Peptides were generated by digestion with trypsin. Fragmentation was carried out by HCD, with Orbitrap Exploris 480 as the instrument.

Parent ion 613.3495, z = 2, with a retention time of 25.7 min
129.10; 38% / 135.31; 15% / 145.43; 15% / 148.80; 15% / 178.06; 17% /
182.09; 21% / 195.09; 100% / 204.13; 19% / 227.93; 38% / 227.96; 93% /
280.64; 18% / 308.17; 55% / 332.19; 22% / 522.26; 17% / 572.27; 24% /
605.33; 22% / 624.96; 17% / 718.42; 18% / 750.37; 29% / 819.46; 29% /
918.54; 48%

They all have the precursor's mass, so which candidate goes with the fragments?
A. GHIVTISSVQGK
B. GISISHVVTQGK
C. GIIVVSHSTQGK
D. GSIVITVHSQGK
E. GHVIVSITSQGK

Option A. b and y ions that find a matching peak: 8 for A, 2 for B, 2 for C, 2 for D and 4 for E.

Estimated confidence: 99%
Fragment ions: 195.09 b2, 308.17 b3, 918.54 y9, 129.10 y1-H2O, 819.46 y8, 605.33 y6, 332.19 y3, 204.13 y2, 718.42 y7